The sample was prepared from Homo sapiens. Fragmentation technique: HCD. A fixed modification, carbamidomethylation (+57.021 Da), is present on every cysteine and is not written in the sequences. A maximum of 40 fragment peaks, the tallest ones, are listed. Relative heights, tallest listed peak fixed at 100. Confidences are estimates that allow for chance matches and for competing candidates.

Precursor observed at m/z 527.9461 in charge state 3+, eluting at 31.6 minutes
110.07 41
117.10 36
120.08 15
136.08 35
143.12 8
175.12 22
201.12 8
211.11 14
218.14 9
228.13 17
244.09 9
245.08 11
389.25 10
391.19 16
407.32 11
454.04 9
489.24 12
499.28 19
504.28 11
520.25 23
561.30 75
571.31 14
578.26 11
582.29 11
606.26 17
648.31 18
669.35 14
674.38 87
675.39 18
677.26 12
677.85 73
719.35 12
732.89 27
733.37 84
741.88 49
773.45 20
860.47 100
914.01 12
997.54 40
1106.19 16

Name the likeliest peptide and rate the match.
- VQDELHSVLGLSER - 0.99

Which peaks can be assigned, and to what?
175.12 = y_1 +R; 391.19 = y_3 +SE; 504.28 = y_4 +L; 561.30 = y_5 +G; 674.38 = y_6 +L; 773.45 = y_7 +V; 860.47 = y_8 +S; 997.54 = y_9 +H; 499.28 = y_9(2+); 677.85 = y_12(2+) +DEL; 741.88 = y_13(2+) +Q; 228.13 = b_2 +VQ; 669.35 = y_12-17(2+); 733.37 = y_13-17(2+); 211.11 = b_2-17; 201.12 = internal LS; 244.09 = internal QD; 245.08 = internal DE; 110.07 = imm(H)

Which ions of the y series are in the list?
y1, y3, y4, y5, y6, y7, y8, y9, y12 and y13.

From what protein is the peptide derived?
Pre-mRNA-splicing factor ATP-dependent RNA helicase DHX16 (DHX16, O60231), residues 11 to 24.